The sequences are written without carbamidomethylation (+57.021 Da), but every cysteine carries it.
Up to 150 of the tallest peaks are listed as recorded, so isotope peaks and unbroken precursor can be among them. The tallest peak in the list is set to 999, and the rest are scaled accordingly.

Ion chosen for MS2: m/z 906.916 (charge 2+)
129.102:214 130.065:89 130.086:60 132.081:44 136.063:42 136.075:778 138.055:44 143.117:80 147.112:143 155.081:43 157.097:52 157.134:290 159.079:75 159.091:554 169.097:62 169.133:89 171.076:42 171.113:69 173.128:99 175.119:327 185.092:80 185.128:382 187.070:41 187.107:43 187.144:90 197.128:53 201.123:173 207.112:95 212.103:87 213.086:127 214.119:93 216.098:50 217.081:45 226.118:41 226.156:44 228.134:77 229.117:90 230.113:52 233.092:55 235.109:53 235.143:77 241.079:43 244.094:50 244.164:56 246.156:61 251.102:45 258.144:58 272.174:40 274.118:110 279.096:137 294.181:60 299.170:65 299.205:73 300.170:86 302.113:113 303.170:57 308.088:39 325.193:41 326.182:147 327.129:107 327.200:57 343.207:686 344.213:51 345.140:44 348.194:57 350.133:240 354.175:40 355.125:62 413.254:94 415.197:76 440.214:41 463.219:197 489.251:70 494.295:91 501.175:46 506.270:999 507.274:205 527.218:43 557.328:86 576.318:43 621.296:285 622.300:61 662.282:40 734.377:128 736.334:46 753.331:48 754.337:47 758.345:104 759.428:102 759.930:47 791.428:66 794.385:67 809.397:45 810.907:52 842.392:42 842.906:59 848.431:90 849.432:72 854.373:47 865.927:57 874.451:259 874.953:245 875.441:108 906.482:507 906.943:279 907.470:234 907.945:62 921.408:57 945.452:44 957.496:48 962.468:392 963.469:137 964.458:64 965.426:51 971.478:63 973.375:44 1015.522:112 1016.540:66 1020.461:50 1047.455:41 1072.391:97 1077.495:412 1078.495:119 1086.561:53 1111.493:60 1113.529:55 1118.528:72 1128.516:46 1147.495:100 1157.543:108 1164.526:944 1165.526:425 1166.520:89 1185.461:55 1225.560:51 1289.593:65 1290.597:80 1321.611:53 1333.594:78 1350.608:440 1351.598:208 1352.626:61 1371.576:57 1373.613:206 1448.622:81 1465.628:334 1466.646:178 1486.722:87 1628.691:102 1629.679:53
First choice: IAYDWSDNNLDYPAR (confidence 99%)
Mods: none; Elemental formula: C81H113N21O27; Explained intensity: 55%; Cleavages seen: 13 of 14; Protein match: Periplakin isoform X1 (ppl, A0AC58IPA3); Residues: 243-257; Species: Danio rerio; Observed mass: 1811.817 Da; Order not fixed by the main ion series: I1-A2
Identified fragments: 175.12 is y1, 246.16 is y2, 343.21 is y3, 506.27 is y4, 621.30 is y5, 734.38 is y6, 848.43 is y7, 962.47 is y8, 1077.50 is y9, 1164.53 is y10, 1350.61 is y11, 1465.63 is y12, 1628.69 is y13, 185.13 is b2, 348.19 is b3, 463.22 is b4, 736.33 is b6, 326.18 is y3-NH3, 489.25 is y4-NH3, 945.45 is y8-NH3, 1147.50 is y10-NH3, 1333.59 is y11-NH3, 1448.62 is y12-NH3, 157.13 is a2, 169.10 is int. PA, 201.12 is int. LD-CO, 207.11 is int. AY-CO, 228.13 is int. NL, 229.12 is int. LD, 235.11 is int. AY, 251.10 is int. YD-CO, 274.12 is int. WS, 279.10 is int. YD, 302.11 is int. DW, 350.13 is int. AYD, 136.08 is immonium Y, 159.09 is immonium W, 344.21 is y3+i, 507.27 is y4+i, 622.30 is y5+i, 849.43 is y7+i, 963.47 is y8+i, 1078.50 is y9+i, 1165.53 is y10+i, 1166.52 is y10+2i

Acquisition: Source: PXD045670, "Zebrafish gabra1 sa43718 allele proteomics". Taxonomy: Danio rerio. Sample conditions: material: whole brain homogenate. Protease used: trypsin. Instrument of acquisition: Q Exactive.